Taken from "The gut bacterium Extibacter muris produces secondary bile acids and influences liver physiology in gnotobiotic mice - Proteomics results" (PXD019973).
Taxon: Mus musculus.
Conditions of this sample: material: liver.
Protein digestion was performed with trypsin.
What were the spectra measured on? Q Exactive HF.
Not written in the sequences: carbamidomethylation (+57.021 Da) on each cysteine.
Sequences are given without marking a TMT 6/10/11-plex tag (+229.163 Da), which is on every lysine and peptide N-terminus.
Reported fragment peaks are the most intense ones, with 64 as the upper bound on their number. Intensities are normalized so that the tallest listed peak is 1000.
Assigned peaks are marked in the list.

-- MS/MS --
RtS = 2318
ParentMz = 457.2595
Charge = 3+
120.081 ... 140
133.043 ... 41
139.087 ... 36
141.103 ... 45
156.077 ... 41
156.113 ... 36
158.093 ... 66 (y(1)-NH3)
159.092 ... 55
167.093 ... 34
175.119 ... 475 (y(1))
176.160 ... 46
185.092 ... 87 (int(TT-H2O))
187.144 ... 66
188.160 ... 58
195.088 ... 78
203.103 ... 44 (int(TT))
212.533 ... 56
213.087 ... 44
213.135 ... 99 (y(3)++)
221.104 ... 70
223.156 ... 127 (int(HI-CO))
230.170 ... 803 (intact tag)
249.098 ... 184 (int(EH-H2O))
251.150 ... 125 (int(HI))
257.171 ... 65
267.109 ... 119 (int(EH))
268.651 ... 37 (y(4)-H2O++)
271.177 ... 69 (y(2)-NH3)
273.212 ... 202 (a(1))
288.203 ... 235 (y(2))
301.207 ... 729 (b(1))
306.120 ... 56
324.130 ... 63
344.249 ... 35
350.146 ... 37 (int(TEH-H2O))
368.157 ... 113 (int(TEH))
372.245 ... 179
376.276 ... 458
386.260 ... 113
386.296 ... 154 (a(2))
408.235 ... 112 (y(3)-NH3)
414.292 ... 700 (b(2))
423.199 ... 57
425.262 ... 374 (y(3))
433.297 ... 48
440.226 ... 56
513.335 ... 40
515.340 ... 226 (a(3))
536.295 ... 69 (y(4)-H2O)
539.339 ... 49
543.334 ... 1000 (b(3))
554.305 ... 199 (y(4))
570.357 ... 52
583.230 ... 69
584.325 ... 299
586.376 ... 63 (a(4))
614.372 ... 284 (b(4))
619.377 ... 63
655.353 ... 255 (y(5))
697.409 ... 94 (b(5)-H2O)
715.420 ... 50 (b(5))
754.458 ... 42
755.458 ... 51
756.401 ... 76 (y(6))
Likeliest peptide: ALEATTEHIR (99%)
Elemental formula: C56[13C]4H101N16[15N]O19 | Calculated monoisotopic mass: 1368.7564 Da | Precursor error: +0.2 ppm | Intensity explained: 73% | Cleavages seen: 9 of 9 | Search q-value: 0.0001 | Protein: Talin-1 (Tln1, P26039) | Taxon: Mus musculus | Measured neutral mass: 1368.757 Da